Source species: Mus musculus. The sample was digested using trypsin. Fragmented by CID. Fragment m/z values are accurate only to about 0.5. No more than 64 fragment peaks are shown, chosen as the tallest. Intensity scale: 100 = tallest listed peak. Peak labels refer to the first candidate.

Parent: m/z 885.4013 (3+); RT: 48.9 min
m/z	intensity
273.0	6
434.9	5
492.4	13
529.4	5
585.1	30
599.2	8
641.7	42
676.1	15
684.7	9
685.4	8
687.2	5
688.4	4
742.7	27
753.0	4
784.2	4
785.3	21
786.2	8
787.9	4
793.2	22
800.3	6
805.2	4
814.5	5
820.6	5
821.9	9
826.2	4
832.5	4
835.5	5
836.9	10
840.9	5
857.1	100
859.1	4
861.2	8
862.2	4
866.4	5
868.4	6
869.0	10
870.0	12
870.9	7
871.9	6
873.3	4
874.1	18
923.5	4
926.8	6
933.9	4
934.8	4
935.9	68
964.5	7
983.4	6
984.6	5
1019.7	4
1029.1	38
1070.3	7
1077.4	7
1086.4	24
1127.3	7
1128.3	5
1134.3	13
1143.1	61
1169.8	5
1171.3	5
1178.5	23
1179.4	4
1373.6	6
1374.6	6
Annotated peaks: y(3)-H3PO4 273.0, b(5)²⁺ 434.9, b(6)²⁺ 492.4, b(8)²⁺ 585.1, y(5) 599.2, b(9)²⁺ 641.7, b(10)-H2O²⁺ 676.1, b(10)²⁺ 684.7, y(7)-H3PO4 687.2, b(11)²⁺ 742.7, y(7) 785.3, y(7) isotope 786.2, b(12)²⁺ 793.2, y(8)-H3PO4 800.3, b(13)²⁺ 821.9, b(5) 868.4, b(14)-H2O²⁺ 870.0, b(15)²⁺ 935.9, b(6) 983.4, y(10) 1070.3, b(18)²⁺ 1086.4, b(20)²⁺ 1178.5, y(13) 1373.6, y(13) isotope 1374.6
Suggested sequence: [TMTpro]-AHNLQDGQLSDTGDLGEDIAS[Phospho]N
Probability correct: 99%
Molecular formula: C99[13C]7H170N29[15N]2O46P | Calculated mass: 2653.1829 Da | Precursor error: -0.3 ppm | Explained intensity: 48% | Taxon: Mus musculus